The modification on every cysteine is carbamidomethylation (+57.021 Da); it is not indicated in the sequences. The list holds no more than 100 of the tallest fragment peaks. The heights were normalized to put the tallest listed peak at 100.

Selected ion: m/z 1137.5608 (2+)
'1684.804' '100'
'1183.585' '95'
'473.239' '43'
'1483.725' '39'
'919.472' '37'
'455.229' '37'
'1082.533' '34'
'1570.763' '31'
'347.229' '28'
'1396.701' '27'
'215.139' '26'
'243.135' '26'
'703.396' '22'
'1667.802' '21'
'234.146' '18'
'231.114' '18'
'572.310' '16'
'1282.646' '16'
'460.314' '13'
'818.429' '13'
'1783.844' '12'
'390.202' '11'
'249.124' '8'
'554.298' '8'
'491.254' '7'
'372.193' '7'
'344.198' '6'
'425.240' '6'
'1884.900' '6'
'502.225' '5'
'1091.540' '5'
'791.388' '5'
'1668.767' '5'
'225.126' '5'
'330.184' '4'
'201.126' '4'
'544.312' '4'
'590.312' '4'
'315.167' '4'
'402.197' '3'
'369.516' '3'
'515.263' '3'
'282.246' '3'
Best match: ELFTVNSSNVTYTDNEILSK (99%)
Modifications: none
Molecular formula: C99H156N24O37
Monoisotopic mass: 2273.1063 Da
Precursor mass error: +0.3 ppm
Labelled peaks: y15+ at 1684.804; y10+ at 1183.585; b4-H2O+ at 473.239; y13+ at 1483.725; y8+ at 919.472; y9+ at 1082.533; y14+ at 1570.763; y3+ at 347.229; y12+ at 1396.701; a2+ at 215.139; b2+ at 243.135; y6+ at 703.396; y15-NH3+ at 1667.802; y2+ at 234.146; int. FT-H2O at 231.114; b5-H2O+ at 572.310; y11+ at 1282.646; y4+ at 460.314; y7+ at 818.429; y16+ at 1783.844; b3+ at 390.202; int. FT at 249.124; b4+ at 491.254; b3-H2O+ at 372.193; y17+ at 1884.900; b10+ at 1091.540; b7+ at 791.388; b15-NH3+ at 1668.767; b2-H2O+ at 225.126; b5+ at 590.312; int. TVN at 315.167; int. TVNS at 402.197

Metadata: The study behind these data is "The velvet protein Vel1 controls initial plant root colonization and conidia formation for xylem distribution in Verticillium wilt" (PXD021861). Organism: Verticillium dahliae JR2. Digestion enzyme: trypsin. The peptides were measured on Q Exactive HF. Note that fragments of known charge are reported as if singly charged.